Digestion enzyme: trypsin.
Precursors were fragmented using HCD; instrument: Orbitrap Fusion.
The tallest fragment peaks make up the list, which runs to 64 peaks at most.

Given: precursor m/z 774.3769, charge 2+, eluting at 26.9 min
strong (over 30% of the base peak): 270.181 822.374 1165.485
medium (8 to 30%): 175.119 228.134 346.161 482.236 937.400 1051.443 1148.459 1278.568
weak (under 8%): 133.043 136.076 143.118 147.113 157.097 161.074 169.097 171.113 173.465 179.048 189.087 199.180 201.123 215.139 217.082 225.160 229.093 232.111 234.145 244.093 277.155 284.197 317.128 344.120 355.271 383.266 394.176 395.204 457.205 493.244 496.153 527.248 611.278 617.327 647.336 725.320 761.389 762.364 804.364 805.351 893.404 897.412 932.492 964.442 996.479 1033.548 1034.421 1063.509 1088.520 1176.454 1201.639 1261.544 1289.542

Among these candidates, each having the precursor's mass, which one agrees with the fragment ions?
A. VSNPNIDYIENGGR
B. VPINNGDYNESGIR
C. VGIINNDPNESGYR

Option C, VGIINNDPNESGYR.

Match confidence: 0.99
Assignments:
175.119,y1+
395.204,y3+
482.236,y4+
611.278,y5+
725.320,y6+
822.374,y7+
937.400,y8+
1051.443,y9+
1165.485,y10+
1278.568,y11+
157.097,b2+
270.181,b3+
383.266,b4+
804.364,y7-H2O+
805.351,y7-NH3+
1034.421,y9-NH3+
1148.459,y10-NH3+
1261.544,y11-NH3+
355.271,a4+
143.118,internal GI-CO
171.113,internal GI
189.087,internal ES-CO
217.082,internal ES
228.134,internal IN
229.093,internal NN
244.093,internal NE
284.197,internal GII
344.120,internal NND
457.205,internal INND
136.076,imm(Y)